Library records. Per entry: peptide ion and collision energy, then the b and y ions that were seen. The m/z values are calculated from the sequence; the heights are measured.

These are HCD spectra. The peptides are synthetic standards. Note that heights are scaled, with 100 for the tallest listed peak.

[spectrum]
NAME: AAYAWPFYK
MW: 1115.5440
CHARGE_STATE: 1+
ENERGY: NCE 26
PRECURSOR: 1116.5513
Ion m/z,intensity [%],Ion
306.14,6,b(3)
310.18,6,y(2)
377.18,12,b(4)
554.30,100,y(4)
563.26,10,b(5)
660.31,4,b(6)
740.38,18,y(5)
811.41,4,y(6)
970.45,5,b(8)
974.48,8,y(7)

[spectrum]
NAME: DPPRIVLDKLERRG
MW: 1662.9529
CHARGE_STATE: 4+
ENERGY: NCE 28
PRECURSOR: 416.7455
Ion m/z,intensity [%],Ion
194.62,2,y(3)(2+)
213.09,2,b(2)
233.62,1,b(4)(2+)
253.49,1,y(6)(3+)
290.17,1,b(5)(2+)
291.83,1,y(7)(3+)
315.69,1,y(5)(2+)
329.53,1,y(8)(3+)
339.70,1,b(6)(2+)
362.55,1,y(9)(3+)
379.74,12,y(6)(2+)
388.24,18,y(3)
396.24,1,b(7)(2+)
437.25,4,y(7)(2+)
452.28,2,y(11)(3+)
466.24,1,b(4)
484.63,100,y(12)(3+)
493.79,9,y(8)(2+)
516.98,8,y(13)(3+)
543.32,2,y(9)(2+)
579.32,1,b(5)
599.87,1,y(10)(2+)
678.39,1,b(6)
791.48,1,b(7)

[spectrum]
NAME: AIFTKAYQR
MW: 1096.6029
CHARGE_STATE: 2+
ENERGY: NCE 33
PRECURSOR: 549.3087
Ion m/z,intensity [%],Ion
175.12,10,y(1)
185.13,34,b(2)
303.18,5,y(2)
332.20,10,b(3)
333.19,17,y(5)(2+)
383.71,19,y(6)(2+)
433.24,4,b(4)
457.25,63,y(7)(2+)
466.24,17,y(3)
513.79,11,y(8)(2+)
537.28,73,y(4)
561.34,1,b(5)
632.38,2,b(6)
665.37,59,y(5)
766.42,78,y(6)
913.49,100,y(7)
923.50,1,b(8)
1026.57,1,y(8)

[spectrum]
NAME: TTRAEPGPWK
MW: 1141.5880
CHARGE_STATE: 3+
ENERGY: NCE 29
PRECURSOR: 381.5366
Ion m/z,intensity [%],Ion
147.11,26,y(1)
180.11,3,b(3)(2+)
203.10,7,b(2)
215.62,24,b(4)(2+)
215.63,24,y(3)(2+)
280.15,22,b(5)(2+)
292.66,90,y(5)(2+)
328.67,7,b(6)(2+)
333.19,21,y(2)
357.18,24,b(7)(2+)
357.18,24,y(6)(2+)
359.20,12,b(3)
430.24,94,b(4)
430.24,94,y(3)
470.75,24,y(8)(2+)
487.27,81,y(4)
521.28,77,y(9)(2+)
559.28,100,b(5)
584.32,99,y(5)
713.36,12,b(7)
713.36,12,y(6)

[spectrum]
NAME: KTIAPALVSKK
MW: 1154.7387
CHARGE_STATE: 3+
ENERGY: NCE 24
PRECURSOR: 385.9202
Ion m/z,intensity [%],Ion
147.11,7,y(1)
230.15,3,b(2)
231.16,15,y(4)(2+)
256.17,20,b(5)(2+)
275.21,5,y(2)
287.70,19,y(5)(2+)
291.68,3,b(6)(2+)
343.23,4,b(3)
348.23,3,b(7)(2+)
362.24,52,y(3)
371.74,35,y(7)(2+)
407.26,11,y(8)(2+)
414.27,57,b(4)
461.31,100,y(4)
463.81,7,y(9)(2+)
505.32,3,b(10)(2+)
511.32,4,b(5)
514.33,19,y(10)(2+)
574.39,45,y(5)
582.36,95,b(6)
645.43,18,y(6)
695.45,40,b(7)
742.48,21,y(7)
813.52,11,y(8)

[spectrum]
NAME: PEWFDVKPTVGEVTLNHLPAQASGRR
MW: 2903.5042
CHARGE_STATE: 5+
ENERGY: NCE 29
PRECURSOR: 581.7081
Ion m/z,intensity [%],Ion
130.09,1,y(3)(3+)
175.12,7,y(1)
227.10,55,b(2)
238.14,1,y(4)(2+)
364.87,11,y(10)(3+)
388.24,1,y(3)
402.89,10,y(11)(3+)
413.18,17,b(3)
421.73,87,y(8)(2+)
440.58,7,y(12)(3+)
474.26,9,y(13)(3+)
475.27,3,y(4)
478.28,35,y(9)(2+)
500.25,1,b(8)(2+)
507.29,12,y(14)(3+)
546.31,4,y(5)
546.80,28,y(10)(2+)
550.30,9,y(15)(3+)
560.25,7,b(4)
569.31,25,y(16)(3+)
602.33,19,y(17)(3+)
603.83,43,y(11)(2+)
628.82,2,b(11)(2+)
636.01,11,y(18)(3+)
650.66,8,b(17)(3+)
660.37,20,y(12)(2+)
668.36,100,y(19)(3+)
674.37,2,y(6)
675.28,49,b(5)
688.36,6,b(18)(3+)
693.34,6,b(12)(2+)
710.89,31,y(13)(2+)
711.06,8,y(20)(3+)
742.87,4,b(13)(2+)
744.09,3,y(21)(3+)
744.39,4,b(20)(3+)
760.43,14,y(14)(2+)
774.35,17,b(6)
782.43,4,y(22)(3+)
793.40,3,b(14)(2+)
824.95,5,y(15)(2+)
831.45,6,y(23)(3+)
842.46,4,y(8)
853.46,28,y(16)(2+)
902.44,5,b(7)
902.99,12,y(17)(2+)
953.52,10,y(18)(2+)
1002.04,8,y(19)(2+)

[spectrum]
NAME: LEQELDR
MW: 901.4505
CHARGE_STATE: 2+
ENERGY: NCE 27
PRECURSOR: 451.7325
Ion m/z,intensity [%],Ion
175.12,11,y(1)
243.13,33,b(2)
290.15,13,y(2)
330.67,7,y(5)(2+)
371.19,5,b(3)
395.19,2,y(6)(2+)
403.23,17,y(3)
500.24,1,b(4)
532.27,29,y(4)
660.33,100,y(5)
789.37,35,y(6)

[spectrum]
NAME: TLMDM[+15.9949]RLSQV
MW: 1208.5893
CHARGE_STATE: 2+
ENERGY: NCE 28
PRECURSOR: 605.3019
Ion m/z,intensity [%],Ion
118.09,5,y(1)
215.14,62,b(2)
246.14,8,y(2)
333.18,6,y(3)
498.24,12,y(8)(2+)
546.76,6,b(9)(2+)
602.36,6,y(5)
749.40,18,y(6)
764.34,8,b(6)
864.42,44,y(7)
877.43,11,b(7)
964.46,22,b(8)
995.46,100,y(8)
1092.52,6,b(9)

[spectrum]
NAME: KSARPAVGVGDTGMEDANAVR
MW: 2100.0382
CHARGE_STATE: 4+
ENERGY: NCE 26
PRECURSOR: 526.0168
Ion m/z,intensity [%],Ion
175.12,10,y(1)
265.66,1,y(5)(2+)
274.19,6,y(2)
345.22,6,y(3)
380.54,1,b(12)(3+)
387.69,3,y(7)(2+)
433.76,5,b(9)(2+)
453.21,3,y(8)(2+)
459.27,21,y(4)
462.27,3,b(10)(2+)
519.79,16,b(11)(2+)
530.30,16,y(5)
532.25,3,y(10)(2+)
570.31,10,b(12)(2+)
598.82,100,b(13)(2+)
609.96,3,b(19)(3+)
642.98,1,b(20)(3+)
645.33,42,y(6)
664.34,33,b(14)(2+)
728.86,7,b(15)(2+)
767.45,2,b(8)
774.37,32,y(7)
786.38,9,b(16)(2+)
821.90,1,b(17)(2+)
905.41,4,y(8)

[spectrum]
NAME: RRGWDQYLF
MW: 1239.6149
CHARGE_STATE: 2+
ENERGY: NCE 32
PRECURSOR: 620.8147
Ion m/z,intensity [%],Ion
166.09,100,y(1)
279.17,9,y(2)
336.17,56,b(5)(2+)
400.20,15,b(6)(2+)
481.73,24,b(7)(2+)
538.28,18,b(8)(2+)
556.31,6,b(4)
570.29,5,y(4)
671.34,19,b(5)
928.42,3,y(7)
962.46,3,b(7)

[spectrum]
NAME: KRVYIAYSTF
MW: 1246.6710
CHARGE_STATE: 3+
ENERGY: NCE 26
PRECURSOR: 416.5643
Ion m/z,intensity [%],Ion
166.09,100,y(1)
267.13,9,y(2)
274.17,1,b(4)(2+)
330.71,1,b(5)(2+)
366.23,5,b(6)(2+)
384.27,1,b(3)
447.76,11,b(7)(2+)
491.28,8,b(8)(2+)
541.80,6,b(9)(2+)
547.34,2,b(4)
660.42,6,b(5)
731.46,13,b(6)
894.52,8,b(7)
981.55,4,b(8)

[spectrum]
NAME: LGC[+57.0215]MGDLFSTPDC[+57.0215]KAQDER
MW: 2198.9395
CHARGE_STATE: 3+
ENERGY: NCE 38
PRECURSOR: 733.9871
Ion m/z,intensity [%],Ion
171.11,15,b(2)
175.12,26,y(1)
304.16,100,y(2)
331.14,49,b(3)
373.69,1,y(6)(2+)
419.19,6,y(3)
453.71,11,y(7)(2+)
511.22,4,y(8)(2+)
547.25,12,y(4)
559.75,34,y(9)(2+)
610.27,8,y(10)(2+)
618.28,31,y(5)
634.23,3,b(6)
653.79,2,y(11)(2+)
727.32,7,y(12)(2+)
746.38,15,y(6)
783.86,1,y(13)(2+)
869.89,2,y(15)(2+)
906.41,36,y(7)
935.41,1,y(16)(2+)
1021.44,13,y(8)
1118.49,75,y(9)
1219.54,10,y(10)
1306.57,24,y(11)
1453.64,8,y(12)

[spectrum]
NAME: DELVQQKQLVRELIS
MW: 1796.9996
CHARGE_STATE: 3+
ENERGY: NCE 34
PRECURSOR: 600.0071
Ion m/z,intensity [%],Ion
106.05,47,y(1)
219.13,16,y(2)
245.08,100,b(2)
358.16,53,b(3)
457.23,15,b(4)
543.34,4,y(9)(2+)
585.29,3,b(5)
591.33,5,b(10)(2+)
607.37,3,y(10)(2+)
617.36,12,y(5)
671.40,10,y(11)(2+)
716.43,19,y(6)
720.93,22,y(12)(2+)
733.90,35,b(12)(2+)
777.47,35,y(13)(2+)
790.44,33,b(13)(2+)
829.51,12,y(7)
846.99,8,b(14)(2+)
957.57,8,y(8)
969.50,4,b(8)
1085.67,5,y(9)
1213.73,3,y(10)